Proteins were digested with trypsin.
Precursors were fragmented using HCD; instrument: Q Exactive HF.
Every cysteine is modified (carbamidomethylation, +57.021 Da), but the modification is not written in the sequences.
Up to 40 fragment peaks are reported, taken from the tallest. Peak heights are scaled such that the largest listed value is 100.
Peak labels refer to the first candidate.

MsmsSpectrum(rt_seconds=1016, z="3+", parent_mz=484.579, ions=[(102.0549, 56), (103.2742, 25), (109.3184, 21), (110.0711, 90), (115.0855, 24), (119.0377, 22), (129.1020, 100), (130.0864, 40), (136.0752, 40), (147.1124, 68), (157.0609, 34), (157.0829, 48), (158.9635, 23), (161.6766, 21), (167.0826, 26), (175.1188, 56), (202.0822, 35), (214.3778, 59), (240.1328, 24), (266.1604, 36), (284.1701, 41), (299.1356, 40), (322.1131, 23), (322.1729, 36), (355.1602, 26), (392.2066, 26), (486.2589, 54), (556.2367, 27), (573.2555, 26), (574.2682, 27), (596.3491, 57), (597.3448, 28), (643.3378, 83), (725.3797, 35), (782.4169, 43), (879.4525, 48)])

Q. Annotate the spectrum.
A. 129.1020 -> y1-H2O, 110.0711 -> imm H, 147.1124 -> y1, 596.3491 -> y5, 102.0549 -> imm E, 879.4525 -> y8, 782.4169 -> y7, 284.1701 -> y2, 130.0864 -> y1-NH3, 266.1604 -> y2-H2O, 725.3797 -> y6, 202.0822 -> b2, 556.2367 -> b5-NH3, 573.2555 -> b5, 355.1602 -> b7-H2O++

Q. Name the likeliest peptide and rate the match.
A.
1. SNEKNPGELAQHK 99%

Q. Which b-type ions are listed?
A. b2 and b5.

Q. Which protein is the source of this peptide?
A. Supervillin (SVIL, O95425), residues 1688 to 1700.

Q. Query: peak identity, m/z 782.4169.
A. The ion y7 gives the peak at m/z 782.4169; it corresponds to the last 7 residues (GELAQHK), charge 1+.

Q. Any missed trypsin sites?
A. 1, namely after K4.